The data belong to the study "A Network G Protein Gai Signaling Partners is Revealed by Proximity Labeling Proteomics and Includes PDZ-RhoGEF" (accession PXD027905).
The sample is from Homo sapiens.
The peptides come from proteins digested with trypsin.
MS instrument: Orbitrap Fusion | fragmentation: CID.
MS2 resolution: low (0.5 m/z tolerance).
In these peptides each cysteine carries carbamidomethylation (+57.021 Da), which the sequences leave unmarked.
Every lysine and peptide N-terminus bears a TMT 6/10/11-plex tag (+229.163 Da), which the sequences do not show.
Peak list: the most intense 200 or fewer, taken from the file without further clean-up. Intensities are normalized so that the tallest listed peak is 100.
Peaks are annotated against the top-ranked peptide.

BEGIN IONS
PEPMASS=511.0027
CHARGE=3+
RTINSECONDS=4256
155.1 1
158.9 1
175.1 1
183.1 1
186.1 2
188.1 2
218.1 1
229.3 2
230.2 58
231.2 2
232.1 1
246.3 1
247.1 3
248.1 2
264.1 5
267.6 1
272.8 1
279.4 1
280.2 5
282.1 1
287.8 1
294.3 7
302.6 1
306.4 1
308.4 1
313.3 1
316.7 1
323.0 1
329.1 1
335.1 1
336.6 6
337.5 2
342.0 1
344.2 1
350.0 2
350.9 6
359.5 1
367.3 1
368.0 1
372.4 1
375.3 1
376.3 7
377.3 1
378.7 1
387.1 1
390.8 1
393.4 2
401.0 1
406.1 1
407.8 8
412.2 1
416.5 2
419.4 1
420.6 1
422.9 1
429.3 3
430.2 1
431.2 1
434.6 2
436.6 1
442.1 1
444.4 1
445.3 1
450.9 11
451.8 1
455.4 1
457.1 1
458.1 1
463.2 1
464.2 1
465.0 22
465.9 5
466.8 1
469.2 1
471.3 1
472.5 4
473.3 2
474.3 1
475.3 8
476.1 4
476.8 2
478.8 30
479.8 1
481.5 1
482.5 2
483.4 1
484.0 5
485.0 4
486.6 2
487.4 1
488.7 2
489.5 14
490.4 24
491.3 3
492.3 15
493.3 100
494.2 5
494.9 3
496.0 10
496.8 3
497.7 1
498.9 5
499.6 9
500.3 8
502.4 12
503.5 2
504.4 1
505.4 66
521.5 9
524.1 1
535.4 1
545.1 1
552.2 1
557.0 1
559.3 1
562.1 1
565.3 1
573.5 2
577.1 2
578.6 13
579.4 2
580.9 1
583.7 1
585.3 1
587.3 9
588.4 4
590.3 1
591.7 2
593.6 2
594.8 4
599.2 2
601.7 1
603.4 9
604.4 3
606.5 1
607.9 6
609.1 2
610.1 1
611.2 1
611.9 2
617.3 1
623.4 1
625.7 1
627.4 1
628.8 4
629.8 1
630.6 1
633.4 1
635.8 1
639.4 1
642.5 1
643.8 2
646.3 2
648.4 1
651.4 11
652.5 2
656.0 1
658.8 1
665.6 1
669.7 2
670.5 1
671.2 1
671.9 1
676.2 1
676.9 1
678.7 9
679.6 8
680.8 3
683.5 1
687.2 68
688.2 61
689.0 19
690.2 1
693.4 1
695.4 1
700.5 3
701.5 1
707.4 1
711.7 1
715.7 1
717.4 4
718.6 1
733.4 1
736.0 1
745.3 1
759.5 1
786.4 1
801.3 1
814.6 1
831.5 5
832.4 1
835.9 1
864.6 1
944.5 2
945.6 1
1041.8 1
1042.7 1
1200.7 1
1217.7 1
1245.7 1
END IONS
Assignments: 376.3 y1 +K, 490.4 y2 +N, 603.4 y3 +L, 717.4 y4 +N, 831.5 y5 +N, 416.5 y5++, 944.5 y6 +I, 587.3 b1 +K, 294.3 b1++, 700.5 b2 +I, 465.0 b4++ +NN, 521.5 b5++ +L, 578.6 b6++ +N, 407.8 b3++ or y5-NH3++, 505.4 precursor-H2O+++, 377.3 y1 iso1, 491.3 y2 iso1, 588.4 b1 iso1, 604.4 y3 iso1, 701.5 b2 iso1, 718.6 y4 iso1, 832.4 y5 iso1, 945.6 y6 iso1
Peptide: KINNLNK - 95%
PTMs: only the fixed ones | Molecular formula: C60[13C]12H126N15[15N]3O17 | Calculated monoisotopic mass: 1529.9862 Da | Explained intensity: 23% | Backbone bonds with an ion: 6 of 6 | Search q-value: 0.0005 | Measured neutral mass: 1529.986 Da | Order not fixed by the main ion series: none